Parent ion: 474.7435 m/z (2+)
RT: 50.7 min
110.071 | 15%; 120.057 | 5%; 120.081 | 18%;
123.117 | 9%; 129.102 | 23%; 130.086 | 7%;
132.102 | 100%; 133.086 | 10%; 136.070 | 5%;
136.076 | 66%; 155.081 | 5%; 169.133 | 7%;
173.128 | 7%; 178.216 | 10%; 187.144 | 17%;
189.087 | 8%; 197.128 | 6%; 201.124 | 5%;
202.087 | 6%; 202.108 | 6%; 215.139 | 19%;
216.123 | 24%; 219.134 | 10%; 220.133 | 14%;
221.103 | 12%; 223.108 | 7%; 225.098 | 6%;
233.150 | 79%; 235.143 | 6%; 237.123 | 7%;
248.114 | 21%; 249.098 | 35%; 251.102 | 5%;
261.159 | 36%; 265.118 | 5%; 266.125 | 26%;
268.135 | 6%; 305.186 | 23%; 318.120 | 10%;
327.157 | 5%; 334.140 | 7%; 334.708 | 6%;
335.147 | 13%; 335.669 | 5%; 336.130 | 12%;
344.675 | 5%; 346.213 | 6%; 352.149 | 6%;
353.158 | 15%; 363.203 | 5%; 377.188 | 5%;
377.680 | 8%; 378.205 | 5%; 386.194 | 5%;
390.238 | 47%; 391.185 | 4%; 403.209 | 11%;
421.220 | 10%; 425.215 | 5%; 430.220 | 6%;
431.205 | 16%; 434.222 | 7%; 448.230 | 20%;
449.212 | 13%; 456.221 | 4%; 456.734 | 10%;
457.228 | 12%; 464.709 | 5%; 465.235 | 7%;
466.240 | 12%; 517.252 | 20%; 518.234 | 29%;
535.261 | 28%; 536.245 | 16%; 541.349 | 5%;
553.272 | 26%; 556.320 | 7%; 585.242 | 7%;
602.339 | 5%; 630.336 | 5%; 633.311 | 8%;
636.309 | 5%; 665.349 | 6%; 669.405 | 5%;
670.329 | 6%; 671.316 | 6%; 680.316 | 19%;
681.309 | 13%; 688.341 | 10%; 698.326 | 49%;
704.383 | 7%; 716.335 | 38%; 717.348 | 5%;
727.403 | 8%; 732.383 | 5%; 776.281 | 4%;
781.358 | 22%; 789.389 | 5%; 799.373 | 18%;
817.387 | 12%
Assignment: QHSISYTL - secure
Theoretical neutral mass: 947.4712 Da; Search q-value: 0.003; Neutral mass: 947.472 Da; Order taken from the database: Q1-H2
Fragment matches: [(132.102, "y1+"), (233.150, "y2+"), (136.076, "immonium Y"), (698.326, "b6-H2O+"), (716.335, "b6+"), (249.098, "b2-NH3+"), (535.261, "b5-H2O+"), (266.125, "b2+"), (553.272, "b5+"), (248.114, "b2-H2O+"), (448.230, "b4-H2O+"), (215.139, "y2-H2O+"), (799.373, "b7-H2O+"), (536.245, "b5-NH3+"), (110.071, "immonium H"), (353.158, "b3+"), (449.212, "b4-NH3+"), (335.147, "b3-H2O+"), (817.387, "b7+"), (336.130, "b3-NH3+"), (466.240, "b4+"), (688.341, "a6+"), (237.123, "YT-CO internal"), (223.108, "SY-CO internal"), (465.235, "y4-H2O+"), (334.140, "SYT-H2O internal"), (173.128, "SI-CO internal"), (268.135, "b5-H2O++"), (225.098, "HS internal"), (352.149, "SYT internal"), (665.349, "y6-H2O+"), (378.205, "y3-H2O+"), (201.124, "SI internal"), (425.215, "HSIS internal"), (251.102, "SY internal"), (789.389, "a7+"), (265.118, "YT internal")]

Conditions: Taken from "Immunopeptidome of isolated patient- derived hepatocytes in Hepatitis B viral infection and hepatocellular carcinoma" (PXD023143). The sample is from Homo sapiens. Sample conditions: extract: HLA-I bound peptides (immunoprecipitation). No protease step here; the peptides were measured undigested. MS2 spectra: HCD, acquired on Orbitrap Fusion Lumos.